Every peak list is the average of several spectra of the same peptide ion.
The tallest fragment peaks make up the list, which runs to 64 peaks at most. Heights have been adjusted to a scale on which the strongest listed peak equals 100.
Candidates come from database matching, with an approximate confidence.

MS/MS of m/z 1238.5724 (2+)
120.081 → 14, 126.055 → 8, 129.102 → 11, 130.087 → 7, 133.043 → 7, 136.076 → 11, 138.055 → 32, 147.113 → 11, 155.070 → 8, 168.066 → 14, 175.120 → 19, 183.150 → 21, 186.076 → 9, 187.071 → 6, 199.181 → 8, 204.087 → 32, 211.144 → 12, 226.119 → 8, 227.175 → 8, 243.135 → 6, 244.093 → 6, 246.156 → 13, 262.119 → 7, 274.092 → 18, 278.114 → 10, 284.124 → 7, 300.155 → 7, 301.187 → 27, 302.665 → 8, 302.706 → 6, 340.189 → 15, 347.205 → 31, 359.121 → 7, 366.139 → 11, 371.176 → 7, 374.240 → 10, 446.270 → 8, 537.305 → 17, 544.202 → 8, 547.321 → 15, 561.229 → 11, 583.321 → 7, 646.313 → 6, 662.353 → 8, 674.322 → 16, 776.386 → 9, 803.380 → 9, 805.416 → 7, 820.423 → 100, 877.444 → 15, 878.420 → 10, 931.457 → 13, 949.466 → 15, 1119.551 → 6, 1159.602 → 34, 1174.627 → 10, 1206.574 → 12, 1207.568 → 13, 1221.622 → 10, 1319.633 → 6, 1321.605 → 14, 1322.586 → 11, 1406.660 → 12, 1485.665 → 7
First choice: FLINFN[Deamidated]NQYDSNQTNDTVTAR, 0.30; alternatively FLINFNN[Deamidated]QYDSNQTNDTVTAR, 0.30; alternatively FLIN[Deamidated]FNNQYDSNQTNDTVTAR, 0.20; alternatively FLINFNNQYDSN[Deamidated]QTNDTVTAR, 0.15
The site of the modification is ambiguous.
Source protein: Fe(3+) dicitrate transport protein FecA (fecA, P13036); Location: 591-611
Annotation (top candidate): 120.081: immonium F | 136.076: immonium Y | 175.120: y1 | 246.156: y2 | 347.205: y3 | 374.240: b3 | 446.270: y4 | 547.321: y5 | 662.353: y6 | 776.386: y7 | 877.444: y8 | 1119.551: y10 | 1206.574: y11 | 1207.568: y11 13C | 1321.605: y12

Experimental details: Sample from Escherichia coli. How were the ions fragmented? By HCD.